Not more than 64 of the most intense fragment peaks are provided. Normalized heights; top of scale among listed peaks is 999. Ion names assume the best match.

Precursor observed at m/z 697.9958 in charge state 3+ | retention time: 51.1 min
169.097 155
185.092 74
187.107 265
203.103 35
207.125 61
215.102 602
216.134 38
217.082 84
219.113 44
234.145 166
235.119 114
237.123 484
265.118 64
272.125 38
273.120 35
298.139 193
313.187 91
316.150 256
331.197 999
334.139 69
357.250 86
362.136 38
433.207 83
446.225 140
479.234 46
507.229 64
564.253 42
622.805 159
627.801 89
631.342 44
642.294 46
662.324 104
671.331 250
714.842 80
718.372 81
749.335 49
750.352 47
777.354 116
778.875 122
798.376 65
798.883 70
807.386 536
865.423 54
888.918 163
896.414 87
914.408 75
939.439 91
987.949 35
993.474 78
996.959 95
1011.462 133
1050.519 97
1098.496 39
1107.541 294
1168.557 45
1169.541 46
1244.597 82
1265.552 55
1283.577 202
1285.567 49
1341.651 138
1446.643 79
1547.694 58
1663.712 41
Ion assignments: 331.197 y3; 215.102 b2; 807.386 y18++; 237.123 TY-CO internal; 1107.541 y12; 187.107 a2; 316.150 b3; 671.331 y14++; 298.139 b3-H2O; 234.145 y2; 888.918 y19++; 622.805 y13++; 446.225 y4; 1341.651 y14; 778.875 y17++; 235.119 PH internal; 662.324 y14-H2O++; 1050.519 y11; 996.959 y21++; 313.187 y3-H2O; 939.439 y20++; 217.082 DT internal; 1244.597 y13; 718.372 y7; 714.842 y15++; 185.092 SP internal; 798.883 y18-H2O++ isotope; 798.376 y18-H2O++; 265.118 TY internal; 207.125 PH-CO internal; 219.113 AF internal; 631.342 y6; 216.134 y2-H2O; 987.949 y21-H2O++; 273.120 GGAS internal
Candidates: {"VDTYGGASPHGGGAFSGKDPSK": "high, 99%"}
Calculated mass: 2090.9657 Da
Error: -0.1 ppm
Share of listed intensity explained: 75%
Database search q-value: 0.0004
Source protein: S-adenosylmethionine synthase (metK, Q1LS34)
Residues: 251-272
Taxon: Cupriavidus metallidurans
Specificity: one end was not made by the enzyme
Residues whose order the peaks leave open: G6-A7, G12-F15, G17-K18, S21-K22

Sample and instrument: The sample originates from Cupriavidus metallidurans CH34. Enzymatic digestion was performed using trypsin. Setup: Orbitrap Exploris 480, HCD.